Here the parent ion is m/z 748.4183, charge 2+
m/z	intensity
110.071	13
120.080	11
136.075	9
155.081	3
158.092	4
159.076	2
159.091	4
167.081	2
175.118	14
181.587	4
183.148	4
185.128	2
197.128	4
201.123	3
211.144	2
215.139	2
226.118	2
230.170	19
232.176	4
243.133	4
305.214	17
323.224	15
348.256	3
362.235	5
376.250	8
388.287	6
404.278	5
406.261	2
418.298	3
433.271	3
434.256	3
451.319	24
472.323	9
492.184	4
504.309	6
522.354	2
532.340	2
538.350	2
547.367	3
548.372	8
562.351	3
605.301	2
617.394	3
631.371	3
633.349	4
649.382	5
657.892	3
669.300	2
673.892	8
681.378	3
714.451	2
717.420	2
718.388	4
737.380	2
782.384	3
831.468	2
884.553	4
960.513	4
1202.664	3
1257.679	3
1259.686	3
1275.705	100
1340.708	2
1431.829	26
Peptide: [TMTpro]-GC[Carbamidomethyl]M[Oxidation]LIELALR
Est. probability: 0.90
Theoretical neutral mass: 1494.8223 Da | Mass error: -0.2 ppm | Backbone bonds with an ion: 5 of 9 | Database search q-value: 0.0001 | Species: Mus musculus | Stretches of unproven order: C2-M3, I5-E6, L7-L9
Fragment matches: 158.09 -> y1-NH3, 175.12 -> y1, 305.21 -> whole tag, 362.24 -> b1, 472.32 -> y4, 605.30 -> b3-CH4SO, 669.30 -> b3, 714.45 -> y6, 718.39 -> b4-CH4SO, 782.38 -> b4, 831.47 -> b5-CH4SO, 960.51 -> b6-CH4SO

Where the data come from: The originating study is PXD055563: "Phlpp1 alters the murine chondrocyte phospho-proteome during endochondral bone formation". The sample originates from Mus musculus. Recorded for this sample: material: chondrocytes; extract: total protein (unenriched); fraction: 10. Enzyme used for proteolysis: trypsin. Mass spectrometer used: Orbitrap Fusion Lumos.